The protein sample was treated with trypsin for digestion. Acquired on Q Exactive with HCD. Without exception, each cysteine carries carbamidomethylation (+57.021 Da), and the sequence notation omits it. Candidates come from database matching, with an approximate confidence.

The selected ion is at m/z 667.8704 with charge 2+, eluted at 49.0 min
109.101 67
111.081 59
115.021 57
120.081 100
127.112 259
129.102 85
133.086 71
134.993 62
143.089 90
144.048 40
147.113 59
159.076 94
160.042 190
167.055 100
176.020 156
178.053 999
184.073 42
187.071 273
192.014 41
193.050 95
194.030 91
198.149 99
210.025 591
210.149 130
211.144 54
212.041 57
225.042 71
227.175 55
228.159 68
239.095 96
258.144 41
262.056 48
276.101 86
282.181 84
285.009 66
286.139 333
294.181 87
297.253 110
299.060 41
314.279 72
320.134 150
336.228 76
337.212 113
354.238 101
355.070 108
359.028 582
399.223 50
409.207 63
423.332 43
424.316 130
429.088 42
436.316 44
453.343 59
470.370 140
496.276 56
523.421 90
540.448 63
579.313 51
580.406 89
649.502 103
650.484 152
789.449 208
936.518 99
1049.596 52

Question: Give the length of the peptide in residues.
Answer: A total of 12 residues.

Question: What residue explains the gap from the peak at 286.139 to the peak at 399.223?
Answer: The spacing of 113.084 matches leucine or isoleucine (L/I), whose residue mass is 113.084.

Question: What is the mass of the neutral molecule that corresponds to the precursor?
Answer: Taking the proton mass 1.00728 off the m/z and then multiplying by 2 gives 1333.726 Da.

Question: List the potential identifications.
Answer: DAVLFPLAVDFK (confidence 99%)

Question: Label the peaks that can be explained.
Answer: 120.081: Imm-F, 129.102: y1-H2O, 147.113: y1, 159.076: a2, 187.071: b2, 258.144: a3, 286.139: b3, 294.181: y2, 399.223: b4, 409.207: y3, 579.313: y5, 789.449: y7, 936.518: y8, 1049.596: y9

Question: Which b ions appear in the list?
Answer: b2, b3 and b4.